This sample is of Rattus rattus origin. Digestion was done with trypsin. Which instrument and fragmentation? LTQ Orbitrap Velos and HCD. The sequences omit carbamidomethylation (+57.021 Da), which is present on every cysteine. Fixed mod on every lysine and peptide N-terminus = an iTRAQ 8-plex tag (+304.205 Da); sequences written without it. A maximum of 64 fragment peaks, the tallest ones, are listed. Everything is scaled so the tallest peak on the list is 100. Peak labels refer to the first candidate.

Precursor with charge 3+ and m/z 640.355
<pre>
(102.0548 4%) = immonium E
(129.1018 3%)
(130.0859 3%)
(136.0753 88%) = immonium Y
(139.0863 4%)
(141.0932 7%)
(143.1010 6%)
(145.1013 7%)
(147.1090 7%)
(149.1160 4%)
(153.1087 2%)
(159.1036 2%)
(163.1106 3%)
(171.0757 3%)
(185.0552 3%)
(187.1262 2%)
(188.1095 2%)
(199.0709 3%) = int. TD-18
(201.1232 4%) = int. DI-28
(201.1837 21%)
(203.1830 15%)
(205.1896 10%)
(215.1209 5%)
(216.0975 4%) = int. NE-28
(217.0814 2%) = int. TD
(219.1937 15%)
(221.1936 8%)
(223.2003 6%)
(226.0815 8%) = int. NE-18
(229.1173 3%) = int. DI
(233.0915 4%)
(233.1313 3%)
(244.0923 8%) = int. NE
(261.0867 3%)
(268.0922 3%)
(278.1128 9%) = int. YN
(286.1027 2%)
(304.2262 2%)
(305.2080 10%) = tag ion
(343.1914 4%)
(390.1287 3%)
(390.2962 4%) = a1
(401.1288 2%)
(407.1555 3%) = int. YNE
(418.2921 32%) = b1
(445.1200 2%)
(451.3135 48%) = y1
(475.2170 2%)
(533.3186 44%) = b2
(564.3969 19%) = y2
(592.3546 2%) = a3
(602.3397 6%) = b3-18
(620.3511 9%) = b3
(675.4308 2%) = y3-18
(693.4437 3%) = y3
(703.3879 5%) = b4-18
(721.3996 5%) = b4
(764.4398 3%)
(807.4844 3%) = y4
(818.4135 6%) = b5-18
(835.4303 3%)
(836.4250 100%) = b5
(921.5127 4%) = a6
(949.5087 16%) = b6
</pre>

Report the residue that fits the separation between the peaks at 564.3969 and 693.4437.
Gap of 129.0468 observed, consistent with residue mass 129.0426 for glutamate (E).

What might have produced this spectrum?
LDSTDIYNELK - 99%

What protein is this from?
Tripeptidyl-peptidase 2 (Tpp2, Q64560, Rattus norvegicus), residues 1036 to 1046.